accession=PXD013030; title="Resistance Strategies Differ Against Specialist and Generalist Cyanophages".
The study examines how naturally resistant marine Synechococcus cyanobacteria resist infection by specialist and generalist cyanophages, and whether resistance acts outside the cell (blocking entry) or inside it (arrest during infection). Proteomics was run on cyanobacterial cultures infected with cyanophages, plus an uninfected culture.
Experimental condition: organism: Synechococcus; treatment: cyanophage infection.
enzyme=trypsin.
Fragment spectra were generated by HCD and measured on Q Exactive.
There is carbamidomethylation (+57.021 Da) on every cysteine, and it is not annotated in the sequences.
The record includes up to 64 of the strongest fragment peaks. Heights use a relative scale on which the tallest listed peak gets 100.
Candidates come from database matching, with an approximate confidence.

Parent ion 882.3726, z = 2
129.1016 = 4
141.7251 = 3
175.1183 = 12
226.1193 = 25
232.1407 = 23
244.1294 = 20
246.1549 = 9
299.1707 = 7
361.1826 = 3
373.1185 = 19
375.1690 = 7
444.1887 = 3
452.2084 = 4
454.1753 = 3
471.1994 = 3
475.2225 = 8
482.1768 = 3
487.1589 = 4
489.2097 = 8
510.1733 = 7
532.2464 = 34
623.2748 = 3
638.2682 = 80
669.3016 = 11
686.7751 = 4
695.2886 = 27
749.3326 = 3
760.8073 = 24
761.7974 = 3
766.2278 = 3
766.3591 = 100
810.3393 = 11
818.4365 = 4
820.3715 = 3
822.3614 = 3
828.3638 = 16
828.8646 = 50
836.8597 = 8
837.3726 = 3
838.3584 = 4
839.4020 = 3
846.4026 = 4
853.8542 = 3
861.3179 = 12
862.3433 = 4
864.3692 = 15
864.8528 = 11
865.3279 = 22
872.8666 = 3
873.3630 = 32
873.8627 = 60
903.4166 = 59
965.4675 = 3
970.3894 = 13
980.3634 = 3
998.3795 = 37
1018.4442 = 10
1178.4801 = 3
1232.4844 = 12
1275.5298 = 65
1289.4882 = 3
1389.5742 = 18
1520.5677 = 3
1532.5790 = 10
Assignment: GSVMNPCDHPHGGGEGR, 99%
Chemical formula: C69H106N26O25S2; Precursor error: +2.4 ppm; Share of listed intensity explained: 79%
Identified fragments: 175.1183 y1, 232.1407 y2, 361.1826 y3, 475.2225 y5, 532.2464 y6, 669.3016 y7, 766.3591 y8, 903.4166 y9, 452.2084 y9^2, 1018.4442 y10, 1178.4801 y11, 1275.5298 y12, 638.2682 y12^2, 1389.5742 y13, 695.2886 y13^2, 760.8073 y14^2, 810.3393 y15^2, 853.8542 y16^2, 244.1294 b3, 375.1690 b4, 489.2097 b5, 861.3179 b8, 998.3795 b9, 1232.4844 b11, 1532.5790 b15, 749.3326 y8-17, 686.7751 y13-17^2, 226.1193 b3-18, 471.1994 b5-18, 980.3634 b9-18, 970.3894 a9, 873.3630 prec-18^2, 873.8627 prec-17^2, 373.1185 internal-PCD, 487.1589 internal-NPCD, 510.1733 internal-PCDH